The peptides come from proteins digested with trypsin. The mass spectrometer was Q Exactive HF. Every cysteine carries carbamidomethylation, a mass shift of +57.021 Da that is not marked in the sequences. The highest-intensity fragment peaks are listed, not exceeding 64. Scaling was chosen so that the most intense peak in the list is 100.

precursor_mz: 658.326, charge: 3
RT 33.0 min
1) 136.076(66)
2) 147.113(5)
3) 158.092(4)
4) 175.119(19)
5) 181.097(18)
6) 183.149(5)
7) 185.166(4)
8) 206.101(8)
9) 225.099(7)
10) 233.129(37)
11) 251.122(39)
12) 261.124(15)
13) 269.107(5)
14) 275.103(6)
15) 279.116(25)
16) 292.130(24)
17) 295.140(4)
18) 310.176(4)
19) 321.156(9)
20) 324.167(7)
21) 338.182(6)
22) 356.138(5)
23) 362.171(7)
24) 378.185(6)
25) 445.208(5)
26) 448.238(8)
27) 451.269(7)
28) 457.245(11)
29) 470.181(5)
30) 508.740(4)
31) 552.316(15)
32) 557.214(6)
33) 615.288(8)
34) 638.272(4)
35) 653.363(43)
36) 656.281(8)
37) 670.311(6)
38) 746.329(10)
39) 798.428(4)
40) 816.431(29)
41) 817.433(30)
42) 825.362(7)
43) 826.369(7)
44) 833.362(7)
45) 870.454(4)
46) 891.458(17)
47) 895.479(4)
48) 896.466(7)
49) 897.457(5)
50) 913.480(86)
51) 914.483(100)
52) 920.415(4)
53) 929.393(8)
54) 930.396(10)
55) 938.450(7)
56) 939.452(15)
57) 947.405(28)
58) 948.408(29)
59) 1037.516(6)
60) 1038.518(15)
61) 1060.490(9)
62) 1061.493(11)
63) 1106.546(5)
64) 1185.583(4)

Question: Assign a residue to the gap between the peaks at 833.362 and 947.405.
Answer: Gap 114.043: asparagine (N), residue mass 114.043.

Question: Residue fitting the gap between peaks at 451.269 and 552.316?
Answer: gap=101.047; residue=threonine (T); residue mass=101.048

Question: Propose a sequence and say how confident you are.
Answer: YQVSHMSNIPYTTIYR
Confidence in the match: high, 99%

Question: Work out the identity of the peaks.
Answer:
m/z 136.076: Y immonium
m/z 158.092: y1-NH3
m/z 175.119: y1
m/z 225.099: SH internal
m/z 233.129: PY-CO internal
m/z 261.124: PY internal
m/z 269.107: HM internal
m/z 275.103: b2-NH3
m/z 292.130: b2
m/z 321.156: y2-NH3
m/z 324.167: VSH internal
m/z 338.182: y2
m/z 356.138: SHM internal
m/z 362.171: PYT internal
m/z 448.238: y7-H2O++
m/z 451.269: y3
m/z 457.245: y7++
m/z 470.181: HMSN internal
m/z 552.316: y4
m/z 615.288: b5
m/z 653.363: y5
m/z 746.329: b6
m/z 816.431: y6
m/z 817.433: y6 isotope
m/z 833.362: b7
m/z 913.480: y7
m/z 914.483: y7 isotope
m/z 929.393: b8-H2O
m/z 947.405: b8
m/z 948.408: b8 isotope
m/z 1060.490: b9
m/z 1061.493: b9 isotope

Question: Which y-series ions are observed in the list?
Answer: y1, y2, y3, y4, y5, y6 and y7.